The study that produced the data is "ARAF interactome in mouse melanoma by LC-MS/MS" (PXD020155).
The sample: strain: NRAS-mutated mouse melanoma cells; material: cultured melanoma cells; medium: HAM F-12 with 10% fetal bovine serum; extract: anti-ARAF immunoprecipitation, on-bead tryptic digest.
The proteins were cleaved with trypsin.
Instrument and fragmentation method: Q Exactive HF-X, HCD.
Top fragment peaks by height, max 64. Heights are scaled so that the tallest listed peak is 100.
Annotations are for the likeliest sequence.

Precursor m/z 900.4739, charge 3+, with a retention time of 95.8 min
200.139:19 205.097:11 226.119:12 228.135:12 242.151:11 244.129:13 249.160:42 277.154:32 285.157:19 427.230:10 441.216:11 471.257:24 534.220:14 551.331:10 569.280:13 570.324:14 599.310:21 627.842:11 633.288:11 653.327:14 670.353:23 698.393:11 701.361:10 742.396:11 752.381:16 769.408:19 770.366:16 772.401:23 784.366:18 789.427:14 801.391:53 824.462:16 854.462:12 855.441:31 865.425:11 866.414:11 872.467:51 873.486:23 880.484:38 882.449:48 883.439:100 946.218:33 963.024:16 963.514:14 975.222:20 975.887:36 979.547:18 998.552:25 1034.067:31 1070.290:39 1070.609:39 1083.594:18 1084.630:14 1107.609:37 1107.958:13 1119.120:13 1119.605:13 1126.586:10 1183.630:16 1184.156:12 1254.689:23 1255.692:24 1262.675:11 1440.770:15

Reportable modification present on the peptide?
Modifications to report: none.

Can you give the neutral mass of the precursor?
2698.400 Da, the result of (m/z minus 1.00728) times 3.

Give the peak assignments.
b2 205.097 | internal-GAV 228.135 | internal-AVA 242.151 | b5 534.220 | y4 551.331 | y11^2 627.842 | b6 633.288 | y23^3 789.427 | y7 880.484 | y18^2 963.024 | y8 979.547 | y19^2 998.552 | y20^2 1034.067 | y21^2 1083.594 | y10 1107.609 | y22^2 1119.120 | y23^2 1183.630 | y11 1254.689 | y11 isotope 1255.692 | y13 1440.770

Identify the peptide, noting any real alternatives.
1. GFEEAVAAGAKEVSVFGAVSELFTRK - confident